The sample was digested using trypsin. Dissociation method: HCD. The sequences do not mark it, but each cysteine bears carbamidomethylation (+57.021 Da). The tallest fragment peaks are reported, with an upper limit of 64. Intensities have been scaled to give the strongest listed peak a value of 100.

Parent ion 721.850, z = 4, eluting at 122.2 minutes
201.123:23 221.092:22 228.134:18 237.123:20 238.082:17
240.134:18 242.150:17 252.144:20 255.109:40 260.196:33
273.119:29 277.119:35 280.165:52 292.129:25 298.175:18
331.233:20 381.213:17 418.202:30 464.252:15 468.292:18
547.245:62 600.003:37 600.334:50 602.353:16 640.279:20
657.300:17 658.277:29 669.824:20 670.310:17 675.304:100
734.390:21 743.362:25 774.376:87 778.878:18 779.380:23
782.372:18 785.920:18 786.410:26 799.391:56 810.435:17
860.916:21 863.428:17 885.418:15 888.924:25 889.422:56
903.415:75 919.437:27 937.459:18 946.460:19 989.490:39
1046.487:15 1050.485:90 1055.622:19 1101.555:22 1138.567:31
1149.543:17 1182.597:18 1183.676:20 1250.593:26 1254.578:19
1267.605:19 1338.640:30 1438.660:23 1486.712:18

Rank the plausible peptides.
VKDINDNPPTCPSPVTVFEVQENER [99%]

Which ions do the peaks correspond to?
280.165 is int. PVT-H2O; 298.175 is int. PVT; 381.213 is int. PSPV; 418.202 is y3; 547.245 is y4; 657.300 is y5-H2O; 658.277 is y5-NH3; 675.304 is y5; 774.376 is y6; 782.372 is b7-NH3; 799.391 is b7; 903.415 is y7; 1050.485 is y8; 1149.543 is y9; 1250.593 is y10; 1254.578 is b11; 1438.660 is b13

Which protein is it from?
Cadherin-17 (CDH17, Q12864), residues 330 to 354.